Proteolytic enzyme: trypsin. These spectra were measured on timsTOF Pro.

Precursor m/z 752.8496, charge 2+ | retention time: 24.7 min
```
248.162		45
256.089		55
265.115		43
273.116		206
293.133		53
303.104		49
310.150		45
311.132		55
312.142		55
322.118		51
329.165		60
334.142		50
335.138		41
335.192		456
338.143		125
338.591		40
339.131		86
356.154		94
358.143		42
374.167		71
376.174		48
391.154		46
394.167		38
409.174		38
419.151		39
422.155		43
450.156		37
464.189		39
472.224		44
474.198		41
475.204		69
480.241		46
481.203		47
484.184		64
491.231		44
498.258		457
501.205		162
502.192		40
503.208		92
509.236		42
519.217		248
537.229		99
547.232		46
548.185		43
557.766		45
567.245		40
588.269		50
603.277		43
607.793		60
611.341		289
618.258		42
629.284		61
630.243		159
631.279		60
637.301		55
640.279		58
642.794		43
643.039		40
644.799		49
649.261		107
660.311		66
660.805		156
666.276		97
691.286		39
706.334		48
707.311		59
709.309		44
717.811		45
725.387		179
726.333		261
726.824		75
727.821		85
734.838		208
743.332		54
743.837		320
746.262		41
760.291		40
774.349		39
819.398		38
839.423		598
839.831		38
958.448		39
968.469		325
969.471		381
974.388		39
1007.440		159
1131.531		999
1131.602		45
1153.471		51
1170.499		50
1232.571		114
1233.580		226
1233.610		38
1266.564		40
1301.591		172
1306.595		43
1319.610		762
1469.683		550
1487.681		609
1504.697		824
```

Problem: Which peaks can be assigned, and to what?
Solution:
- 248.162: y2 +TK
- 335.192: y3 +S
- 498.258: y4 +Y
- 611.341: y5 +L
- 725.387: y6 +N
- 839.423: y7 +N
- 968.469: y8 +E
- 1131.531: y9 +Y
- 1232.571: y10 +T
- 1319.610: y11 +S
- 660.311: y11^2
- 273.116: b3 +GQS
- 374.167: b4 +T
- 537.229: b5 +Y
- 666.276: b6 +E
- 1007.440: b9 +NNL
- 1170.499: b10 +Y
- 480.241: y4-18
- 557.766: y9-17^2
- 607.793: y10-18^2
- 1301.591: y11-18
- 256.089: b3-17
- 356.154: b4-18
- 519.217: b5-18
- 1153.471: b10-17
- 509.236: a5
- 743.837: prec-18^2
- 1504.697: prec
- 969.471: y8 M+1

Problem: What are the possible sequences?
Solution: GQSTYENNLYSTK (99%)